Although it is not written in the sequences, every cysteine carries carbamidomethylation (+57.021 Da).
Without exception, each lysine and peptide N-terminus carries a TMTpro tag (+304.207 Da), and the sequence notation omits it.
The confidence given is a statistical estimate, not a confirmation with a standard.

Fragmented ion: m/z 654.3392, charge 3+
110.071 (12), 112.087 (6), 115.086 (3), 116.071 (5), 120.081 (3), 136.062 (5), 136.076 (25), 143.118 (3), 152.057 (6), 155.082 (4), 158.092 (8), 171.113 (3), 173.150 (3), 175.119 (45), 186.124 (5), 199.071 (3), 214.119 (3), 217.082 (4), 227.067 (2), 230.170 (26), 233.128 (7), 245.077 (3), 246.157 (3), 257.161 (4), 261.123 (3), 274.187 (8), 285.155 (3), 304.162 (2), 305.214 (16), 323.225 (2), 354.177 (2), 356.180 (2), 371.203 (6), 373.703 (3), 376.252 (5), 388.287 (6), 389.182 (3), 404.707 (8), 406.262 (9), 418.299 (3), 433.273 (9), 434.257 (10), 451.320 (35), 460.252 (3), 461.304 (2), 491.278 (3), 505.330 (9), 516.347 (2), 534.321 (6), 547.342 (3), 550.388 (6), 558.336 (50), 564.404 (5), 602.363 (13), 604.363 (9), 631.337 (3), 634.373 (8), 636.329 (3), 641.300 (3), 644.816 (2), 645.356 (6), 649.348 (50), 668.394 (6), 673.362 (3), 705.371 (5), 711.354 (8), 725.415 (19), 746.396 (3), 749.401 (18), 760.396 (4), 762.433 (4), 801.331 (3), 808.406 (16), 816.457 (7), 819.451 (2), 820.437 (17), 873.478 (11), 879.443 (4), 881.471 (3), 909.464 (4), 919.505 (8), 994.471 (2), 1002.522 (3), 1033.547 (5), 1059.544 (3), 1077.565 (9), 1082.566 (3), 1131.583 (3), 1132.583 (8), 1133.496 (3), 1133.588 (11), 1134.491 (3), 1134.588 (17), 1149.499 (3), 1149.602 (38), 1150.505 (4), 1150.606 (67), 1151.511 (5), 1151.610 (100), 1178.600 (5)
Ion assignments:
y1 +R 175.119
y2 +V 274.187
y4 +GE 460.252
y7 +GGH 711.354
y7(2+) 356.180
y8 +P 808.406
y8(2+) 404.707
y9 +A 879.443
y10 +D 994.471
b1 +T 406.262
b2 +V 505.330
b3 +Y 668.394
b4 +G 725.415
b7 +LED 1082.566
y1-NH3 158.092
y2-NH3 257.161
H immonium 110.071
R-NH3 immonium 112.087
Y immonium 136.076
whole tag 305.214
Top candidate: TVYGLEDAPGGHGEVR
Match probability: 0.99
Mods: only the fixed ones
Monoisotopic mass: 1959.9975 Da
Matched intensity: 23%
Cleavages seen: 11 of 15
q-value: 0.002
Organism: Homo sapiens
Precursor neutral mass: 1959.996 Da
Cleavage: one end was not made by the enzyme

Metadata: The material is from Homo sapiens. The digestion used trypsin. Precursors were fragmented using HCD; instrument: Orbitrap Exploris 480.